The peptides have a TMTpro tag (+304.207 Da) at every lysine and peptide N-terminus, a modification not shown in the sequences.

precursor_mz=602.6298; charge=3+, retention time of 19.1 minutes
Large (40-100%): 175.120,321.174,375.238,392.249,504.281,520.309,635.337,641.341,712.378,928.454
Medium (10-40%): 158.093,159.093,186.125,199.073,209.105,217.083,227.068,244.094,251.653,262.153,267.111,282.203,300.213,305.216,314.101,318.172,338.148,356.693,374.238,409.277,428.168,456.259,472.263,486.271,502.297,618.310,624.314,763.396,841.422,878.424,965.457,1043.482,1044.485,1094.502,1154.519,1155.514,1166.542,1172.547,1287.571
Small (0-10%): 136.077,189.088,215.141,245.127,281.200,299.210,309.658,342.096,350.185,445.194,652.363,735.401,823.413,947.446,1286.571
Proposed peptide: SQDQDSEAHELSR
ID confidence: 99%
Error: +9.0 ppm | Matched intensity: 79% | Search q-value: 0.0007 | Organism: Mus musculus | Observed mass: 1804.868 Da | Order not shown by the fragments: none
Ion assignments:
ion	m/z
b3	635.337
y5	641.341
y4	504.281
y6	712.378
b2	520.309
y3	375.238
y1	175.120
b1	392.249
y5²⁺	321.174
y8	928.454
y9 13C	1044.485
y9	1043.482
y2	262.153
b5	878.424
y7	841.422
y6²⁺	356.693
int. HE	267.111
int. AH	209.105
int. QD	244.094
cleaved tag	305.216
int. EAH	338.148
int. SE-H2O	199.073
y1-NH3	158.093
b4	763.396
b3-NH3	618.310
y4-H2O	486.271
int. SE	217.083
y5-NH3	624.314
b6	965.457
y10-NH3 13C	1155.514
y10-NH3	1154.519
b2-H2O	502.297
b7	1094.502
b6-H2O	947.446
y2-NH3	245.127
y7-H2O	823.413
int. SE-CO	189.088
y11	1286.571
a4	735.401

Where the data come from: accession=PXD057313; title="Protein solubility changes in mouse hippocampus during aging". The sample is from Mus musculus. Sample conditions: run type: fraction series; material: hippocampus; fraction: 8. Digestion: trypsin. The measurements used Orbitrap Exploris 480 as the mass spectrometer and HCD for fragmentation.